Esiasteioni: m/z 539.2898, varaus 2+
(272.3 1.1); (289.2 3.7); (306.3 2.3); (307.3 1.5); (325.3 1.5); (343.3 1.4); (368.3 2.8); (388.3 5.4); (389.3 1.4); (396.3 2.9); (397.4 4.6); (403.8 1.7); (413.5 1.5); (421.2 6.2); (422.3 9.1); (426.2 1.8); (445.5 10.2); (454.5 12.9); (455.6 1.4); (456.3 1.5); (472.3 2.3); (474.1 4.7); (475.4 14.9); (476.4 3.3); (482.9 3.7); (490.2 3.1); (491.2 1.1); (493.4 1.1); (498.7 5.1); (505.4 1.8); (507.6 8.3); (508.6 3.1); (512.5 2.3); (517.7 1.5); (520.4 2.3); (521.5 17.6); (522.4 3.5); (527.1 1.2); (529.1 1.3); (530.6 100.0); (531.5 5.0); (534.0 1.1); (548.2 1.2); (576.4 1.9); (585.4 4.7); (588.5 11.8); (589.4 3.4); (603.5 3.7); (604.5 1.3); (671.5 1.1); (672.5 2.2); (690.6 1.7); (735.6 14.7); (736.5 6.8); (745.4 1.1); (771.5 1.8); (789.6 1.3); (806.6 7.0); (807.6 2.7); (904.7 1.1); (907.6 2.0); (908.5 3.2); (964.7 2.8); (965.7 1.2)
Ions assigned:
mz,ion
289.2,y2
388.3,y3
475.4,y4
588.5,y5
735.6,y6
368.3,y6++
806.6,y7
454.5,y8++
964.7,y9
482.9,y9++
490.2,b5
603.5,b6
445.5,y8-H2O++
472.3,b5-H2O
585.4,b6-H2O
672.5,b7-H2O
530.6,p-H2O++
389.3,y3 isotope
476.4,y4 isotope
491.2,b5 isotope
589.4,y5 isotope
604.5,b6 isotope
736.5,y6 isotope
807.6,y7 isotope
965.7,y9 isotope
Proposed peptide: LGTAM(+15.99)LSVNR
Conf.: 99%
Next best: n/a
Formula: C44H80N14O15S
Precursor mass error: +0.2 ppm
Cleavages seen: 8 of 9
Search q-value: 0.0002
Measured neutral mass: 1076.565 Da
Order taken from the database: N9-R10

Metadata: Species: Selaginella moellendorffii. Sample conditions: run type: fraction series; material: green tissue; extract: native protein extract, size exclusion chromatography; fraction: SEC fraction 06. Digest: trypsin. Data acquired on Orbitrap Fusion Lumos. Fragment masses are of low resolution, good to about 0.5 m/z.